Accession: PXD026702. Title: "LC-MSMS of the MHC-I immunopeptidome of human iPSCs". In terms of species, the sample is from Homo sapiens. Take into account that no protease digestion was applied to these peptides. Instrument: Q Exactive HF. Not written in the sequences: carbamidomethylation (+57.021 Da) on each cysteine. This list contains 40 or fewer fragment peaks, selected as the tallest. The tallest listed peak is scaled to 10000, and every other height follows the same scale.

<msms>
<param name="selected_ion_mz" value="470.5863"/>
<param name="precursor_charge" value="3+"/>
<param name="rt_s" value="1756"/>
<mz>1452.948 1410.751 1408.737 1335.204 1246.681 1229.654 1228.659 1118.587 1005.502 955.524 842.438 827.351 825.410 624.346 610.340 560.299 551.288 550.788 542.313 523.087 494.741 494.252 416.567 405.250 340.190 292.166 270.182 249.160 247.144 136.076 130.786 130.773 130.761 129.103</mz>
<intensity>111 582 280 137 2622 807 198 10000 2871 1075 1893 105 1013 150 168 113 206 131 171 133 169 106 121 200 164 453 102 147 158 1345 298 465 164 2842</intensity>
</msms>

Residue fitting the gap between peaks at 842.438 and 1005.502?
The gap comes to 163.064. The residue that fits is tyrosine (Y), residue mass 163.063.

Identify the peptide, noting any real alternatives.
YKIYPGHGRRY
How sure: 99%
Not ruled out: none close

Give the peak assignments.
136.08 (immonium Y); 292.17 (b_2); 405.25 (b_3); 494.74 (y_8-NH3++); 551.29 (b_4-NH3); 825.41 (y_7-NH3); 842.44 (y_7); 1005.50 (y_8); 1118.59 (y_9); 1229.65 (y_10-NH3); 1246.68 (y_10)

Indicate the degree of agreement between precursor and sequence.
The error is +0.5 ppm, given a calculated m/z of 470.5861.

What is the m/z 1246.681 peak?
The ion y_10 gives the peak at m/z 1246.681; it corresponds to the last 10 residues (KIYPGHGRRY), charge 1+.

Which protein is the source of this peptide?
Large ribosomal subunit protein eL24 (RPL24, P83731), residues 11 to 21.

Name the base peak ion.
m/z: 1118.587 | Ion: y_9 | Description: the last 9 residues (IYPGHGRRY), charge 1+